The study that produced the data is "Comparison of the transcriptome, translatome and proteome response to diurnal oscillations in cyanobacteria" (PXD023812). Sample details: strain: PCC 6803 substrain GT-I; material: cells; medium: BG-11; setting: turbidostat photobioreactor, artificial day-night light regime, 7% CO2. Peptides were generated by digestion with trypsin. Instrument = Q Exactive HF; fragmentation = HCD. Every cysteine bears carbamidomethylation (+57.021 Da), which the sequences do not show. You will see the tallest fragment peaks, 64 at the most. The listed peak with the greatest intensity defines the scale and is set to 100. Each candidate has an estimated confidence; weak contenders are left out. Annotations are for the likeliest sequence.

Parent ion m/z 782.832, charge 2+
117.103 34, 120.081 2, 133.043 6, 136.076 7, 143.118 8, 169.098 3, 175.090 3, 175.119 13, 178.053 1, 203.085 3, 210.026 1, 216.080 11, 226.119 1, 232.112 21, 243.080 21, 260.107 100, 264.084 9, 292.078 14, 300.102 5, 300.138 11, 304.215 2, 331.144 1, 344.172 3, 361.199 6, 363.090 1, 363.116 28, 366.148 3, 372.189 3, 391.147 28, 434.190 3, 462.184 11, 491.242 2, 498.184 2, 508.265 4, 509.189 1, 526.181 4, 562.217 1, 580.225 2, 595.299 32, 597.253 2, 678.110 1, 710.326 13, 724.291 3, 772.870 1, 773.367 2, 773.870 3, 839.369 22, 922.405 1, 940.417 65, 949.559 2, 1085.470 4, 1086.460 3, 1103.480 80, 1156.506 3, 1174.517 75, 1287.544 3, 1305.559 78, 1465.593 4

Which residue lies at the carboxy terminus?
Residue: arginine (R).

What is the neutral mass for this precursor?
By the relation M = (m/z − 1.00728) × 2, M is 1563.649 Da.

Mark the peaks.
y1 +R (175.119), y2 +W (361.199), y3 +F (508.265), y4 +S (595.299), y5 +D (710.326), y6 +E (839.369), y7 +T (940.417), y8 +Y (1103.480), y9 +A (1174.517), y10 +M (1305.559), y11 +C (1465.593), b2 +VC (260.107), b3 +M (391.147), b4 +A (462.184), y2-NH3 (344.172), y3-NH3 (491.242), y7-H2O (922.405), y8-H2O (1085.470), y8-NH3 (1086.460), y9-H2O (1156.506), y10-H2O (1287.544), y11-H2O(2+) (724.291), a2 (232.112), a4 (434.190), int(MA-CO) (175.090), int(MA) (203.085), int(CM-CO) (264.084), int(CM) (292.078), int(CMA) (363.116), int(MAY) (366.148), int(YTED) (509.189), int(CMAY) (526.181), immonium F (120.081), immonium C(cam) (133.043), immonium Y (136.076)

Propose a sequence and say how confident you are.
VCMAYTEDSFWR
Match confidence: very high, 99%
Close rivals: none close

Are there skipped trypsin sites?
None present.

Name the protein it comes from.
Sll0781 protein (sll0781, Q55953), residues 33 to 44.

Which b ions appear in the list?
b2, b3 and b4.